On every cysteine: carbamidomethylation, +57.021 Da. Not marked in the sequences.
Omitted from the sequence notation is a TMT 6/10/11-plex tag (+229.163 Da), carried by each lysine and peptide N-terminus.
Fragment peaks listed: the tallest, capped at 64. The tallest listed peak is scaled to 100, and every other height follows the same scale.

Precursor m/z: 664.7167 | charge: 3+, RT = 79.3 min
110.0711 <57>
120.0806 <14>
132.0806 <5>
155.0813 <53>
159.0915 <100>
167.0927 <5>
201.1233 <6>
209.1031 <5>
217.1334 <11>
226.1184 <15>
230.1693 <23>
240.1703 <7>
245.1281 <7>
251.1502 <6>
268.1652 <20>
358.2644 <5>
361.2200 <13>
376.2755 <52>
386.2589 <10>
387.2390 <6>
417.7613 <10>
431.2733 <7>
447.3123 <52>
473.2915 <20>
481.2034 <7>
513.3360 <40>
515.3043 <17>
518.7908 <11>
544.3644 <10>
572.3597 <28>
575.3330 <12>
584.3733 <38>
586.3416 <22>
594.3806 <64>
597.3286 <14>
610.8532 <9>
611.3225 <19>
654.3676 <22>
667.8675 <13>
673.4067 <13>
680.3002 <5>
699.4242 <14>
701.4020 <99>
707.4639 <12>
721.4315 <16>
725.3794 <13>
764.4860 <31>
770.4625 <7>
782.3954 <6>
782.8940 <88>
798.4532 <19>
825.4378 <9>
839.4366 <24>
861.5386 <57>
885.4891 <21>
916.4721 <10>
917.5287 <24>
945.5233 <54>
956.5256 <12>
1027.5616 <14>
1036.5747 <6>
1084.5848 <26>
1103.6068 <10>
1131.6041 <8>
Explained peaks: 120.0806: imm(F), 155.0813: int. PG, 159.0915: imm(W), 217.1334: int. PF-CO, 230.1693: whole tag, 245.1281: int. PF, 268.1652: int. PGL, 358.2644: a_2, 376.2755: y_1, 386.2589: b_2, 431.2733: y_6 2+, 447.3123: y_2, 473.2915: b_3, 544.3644: a_4, 572.3597: b_4, 594.3806: y_3, 673.4067: a_5, 701.4020: b_5, 707.4639: y_4, 764.4860: y_5, 770.4625: a_6, 798.4532: b_6, 861.5386: y_6, 917.5287: a_7, 945.5233: b_7, 1103.6068: a_8, 1131.6041: b_8
Leading candidate: GVSVEPFWPGLFAK - very strong, 99%
Modified residues: only the fixed ones; Formula: C92[13C]8H148N18[15N]2O22; Monoisotopic mass: 1991.1286 Da; Error: -0.2 ppm; Backbone bonds with an ion: 12 of 13; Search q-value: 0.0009; From protein: Large ribosomal subunit protein P1 (Rplp1, P47955); Neutral mass: 1991.128 Da; Order not shown by the fragments: G1-V2

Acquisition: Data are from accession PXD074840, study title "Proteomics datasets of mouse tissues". organism=Mus musculus. Sample details: strain: C57BL/6N; sex: male and female mixed in TMT set. The proteins underwent trypsin digestion. Fragmentation: HCD; instrument: Orbitrap Exploris 240.